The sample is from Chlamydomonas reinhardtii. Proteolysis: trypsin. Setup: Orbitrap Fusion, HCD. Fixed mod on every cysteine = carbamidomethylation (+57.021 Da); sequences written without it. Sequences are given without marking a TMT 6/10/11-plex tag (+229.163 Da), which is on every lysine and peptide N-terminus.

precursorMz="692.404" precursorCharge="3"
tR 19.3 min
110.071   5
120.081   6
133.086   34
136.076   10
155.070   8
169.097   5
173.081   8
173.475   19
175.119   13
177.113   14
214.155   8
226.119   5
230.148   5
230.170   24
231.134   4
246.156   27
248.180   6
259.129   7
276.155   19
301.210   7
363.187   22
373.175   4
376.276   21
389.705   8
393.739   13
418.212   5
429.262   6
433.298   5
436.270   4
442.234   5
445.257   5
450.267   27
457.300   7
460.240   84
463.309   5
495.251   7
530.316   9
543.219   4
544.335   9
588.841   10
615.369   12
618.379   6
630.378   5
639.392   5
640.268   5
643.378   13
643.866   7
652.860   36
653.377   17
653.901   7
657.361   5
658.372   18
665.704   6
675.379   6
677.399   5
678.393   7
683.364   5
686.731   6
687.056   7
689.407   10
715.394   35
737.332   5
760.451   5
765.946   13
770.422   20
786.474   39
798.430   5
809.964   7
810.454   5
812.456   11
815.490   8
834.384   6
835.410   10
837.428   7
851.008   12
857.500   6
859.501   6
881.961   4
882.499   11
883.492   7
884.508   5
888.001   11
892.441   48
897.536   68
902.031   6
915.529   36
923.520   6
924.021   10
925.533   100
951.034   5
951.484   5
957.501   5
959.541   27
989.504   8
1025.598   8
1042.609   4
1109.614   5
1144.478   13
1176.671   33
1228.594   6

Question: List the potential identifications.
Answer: AGVAAGSRPPVIPAGVAEAR
Estimated confidence: 0.99

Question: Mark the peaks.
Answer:
175.119,y1
246.156,y2
770.422,y8
883.492,y9
1176.671,y12
588.841,y12^2
809.964,y17^2
859.501,y18^2
888.001,y19^2
301.210,b1
457.300,b3
450.267,b8^2
765.946,b15^2
815.490,b16^2
851.008,b17^2
915.529,b18^2
951.034,b19^2
658.372,y13-NH3^2
882.499,b8-NH3
686.731,precursor-NH3^3
226.119,PAG internal
230.170,tag ion

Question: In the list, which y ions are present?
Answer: y1, y2, y8, y9, y12, y17, y18 and y19.

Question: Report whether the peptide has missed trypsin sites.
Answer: None.

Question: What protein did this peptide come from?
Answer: Nucleolar GTP-binding protein 1 (CHLRE_10g459500v5, A0A2K3DBT0), residues 388 to 407.